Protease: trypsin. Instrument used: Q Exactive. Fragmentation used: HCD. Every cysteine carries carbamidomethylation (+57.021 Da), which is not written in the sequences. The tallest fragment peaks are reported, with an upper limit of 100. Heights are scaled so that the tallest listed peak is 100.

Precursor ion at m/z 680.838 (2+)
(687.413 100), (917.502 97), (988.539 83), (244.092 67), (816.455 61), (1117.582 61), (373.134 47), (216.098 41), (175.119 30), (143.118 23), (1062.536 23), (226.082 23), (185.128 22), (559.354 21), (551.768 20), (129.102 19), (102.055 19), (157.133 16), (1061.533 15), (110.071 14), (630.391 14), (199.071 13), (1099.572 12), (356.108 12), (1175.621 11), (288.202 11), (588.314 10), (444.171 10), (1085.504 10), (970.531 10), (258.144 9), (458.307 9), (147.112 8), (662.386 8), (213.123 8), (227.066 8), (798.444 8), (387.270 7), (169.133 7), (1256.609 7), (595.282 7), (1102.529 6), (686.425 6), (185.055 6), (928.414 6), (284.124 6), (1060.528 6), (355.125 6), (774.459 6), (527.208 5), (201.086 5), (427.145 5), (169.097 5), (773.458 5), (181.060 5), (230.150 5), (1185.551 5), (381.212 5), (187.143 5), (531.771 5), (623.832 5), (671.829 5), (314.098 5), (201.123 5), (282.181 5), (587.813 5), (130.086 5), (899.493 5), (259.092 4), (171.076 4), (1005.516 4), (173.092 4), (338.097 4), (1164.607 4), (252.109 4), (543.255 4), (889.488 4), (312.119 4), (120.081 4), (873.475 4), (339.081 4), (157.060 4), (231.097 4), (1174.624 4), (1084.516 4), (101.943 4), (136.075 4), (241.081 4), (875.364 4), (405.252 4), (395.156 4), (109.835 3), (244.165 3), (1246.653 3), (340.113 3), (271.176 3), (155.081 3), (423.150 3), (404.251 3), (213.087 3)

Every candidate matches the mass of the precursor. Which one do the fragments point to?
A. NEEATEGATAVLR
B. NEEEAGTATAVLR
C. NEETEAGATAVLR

A, peptide NEEATEGATAVLR.

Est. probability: 0.99
Fragment assignments: y1 = 175.119; y2 = 288.202; y3 = 387.270; y4 = 458.307; y5 = 559.354; y6 = 630.391; y7 = 687.413; y8 = 816.455; y9 = 917.502; y10 = 988.539; y11 = 1117.582; b2 = 244.092; b3 = 373.134; b4 = 444.171; y2-NH3 = 271.176; y8-H2O = 798.444; y9-H2O = 899.493; y10-H2O = 970.531; y11-H2O = 1099.572; b2-H2O = 226.082; b2-NH3 = 227.066; b3-H2O = 355.125; b3-NH3 = 356.108; b4-NH3 = 427.145; b5-H2O = 527.208; a2 = 216.098; parent-H2O++ = 671.829; internal AT-H2O = 155.081; internal AT = 173.092; internal EA = 201.086; internal TE-H2O = 213.087; internal TE = 231.097; internal EE-H2O = 241.081; internal EE = 259.092; imm. E = 102.055